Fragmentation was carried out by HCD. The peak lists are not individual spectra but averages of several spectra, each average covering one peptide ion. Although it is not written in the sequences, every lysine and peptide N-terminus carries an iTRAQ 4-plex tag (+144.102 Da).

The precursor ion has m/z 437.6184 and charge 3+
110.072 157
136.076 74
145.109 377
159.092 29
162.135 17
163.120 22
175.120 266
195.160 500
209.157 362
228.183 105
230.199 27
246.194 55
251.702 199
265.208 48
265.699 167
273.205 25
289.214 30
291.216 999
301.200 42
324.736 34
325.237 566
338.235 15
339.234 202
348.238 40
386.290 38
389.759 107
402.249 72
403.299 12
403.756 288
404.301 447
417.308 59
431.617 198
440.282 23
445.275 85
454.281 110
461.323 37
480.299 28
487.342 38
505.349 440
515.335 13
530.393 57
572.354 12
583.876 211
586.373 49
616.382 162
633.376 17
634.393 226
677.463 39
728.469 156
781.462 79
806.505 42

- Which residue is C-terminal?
  Lysine (K).

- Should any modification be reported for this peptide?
  No, none.

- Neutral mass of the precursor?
  Computed: 1309.833 Da. Method: (m/z − 1.00728) × 3.

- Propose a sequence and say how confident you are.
  KLFETLK (99%)

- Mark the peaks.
  y1 = 291.216, y2 = 404.301, y3 = 505.349, tag ion = 145.109, b1^2 = 209.157, b4^2 = 403.756, y4 = 634.393, b3^2 = 339.234, precursor-H2O^3 = 431.617, b2^2 = 265.699, y4-H2O = 616.382, b5^2 = 454.281, b5-H2O^2 = 445.275, y5 = 781.462, b1 = 417.308, b2 = 530.393, b4 = 806.505, b3 = 677.463, y3-H2O = 487.342, y2-H2O = 386.290, y1-H2O = 273.205